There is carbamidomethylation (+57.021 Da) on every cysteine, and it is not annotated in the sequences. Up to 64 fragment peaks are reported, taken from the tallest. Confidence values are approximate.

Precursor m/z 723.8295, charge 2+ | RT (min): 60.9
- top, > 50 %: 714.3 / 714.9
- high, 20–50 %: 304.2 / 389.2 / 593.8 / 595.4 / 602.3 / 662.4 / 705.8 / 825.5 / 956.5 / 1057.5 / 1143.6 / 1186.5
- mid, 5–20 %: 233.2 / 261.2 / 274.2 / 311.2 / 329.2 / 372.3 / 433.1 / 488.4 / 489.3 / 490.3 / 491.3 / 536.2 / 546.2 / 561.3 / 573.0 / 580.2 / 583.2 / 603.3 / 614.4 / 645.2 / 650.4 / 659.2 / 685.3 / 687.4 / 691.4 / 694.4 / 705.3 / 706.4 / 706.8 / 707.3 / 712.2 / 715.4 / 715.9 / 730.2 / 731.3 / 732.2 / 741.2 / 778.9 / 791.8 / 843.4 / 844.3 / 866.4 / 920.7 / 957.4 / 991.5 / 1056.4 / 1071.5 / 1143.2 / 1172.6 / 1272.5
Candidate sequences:
  FLDDMYTKEER (99%)
Modifications: none; Chemical formula: C63H95N15O22S; Monoisotopic mass: 1445.6497 Da; Mass error: -3.6 ppm; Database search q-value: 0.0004; Source protein: aspartate-semialdehyde dehydrogenase (AB1Y20_021501, A0AB34JIF0); Protein positions: 259-269; Organism: Prymnesium parvum
Annotation: a2 (233.2) | b2 (261.2) | y2 (304.2) | y3 (433.1) | b4 (491.3) | y8²⁺ (536.2) | y4 (561.3) | y9²⁺ (593.8) | y10²⁺ (650.4) | y5 (662.4) | parent-H2O²⁺ (714.9) | y6 (825.5) | y7 (956.5) | y7 13C (957.4) | y8 (1071.5) | b9 (1143.6) | y9 (1186.5) | b10 (1272.5)

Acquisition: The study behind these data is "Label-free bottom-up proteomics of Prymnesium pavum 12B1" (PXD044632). Derived from Prymnesium parvum. enzyme=trypsin. Acquired on Orbitrap Fusion with CID. Fragment masses are of low resolution, good to about 0.5 m/z.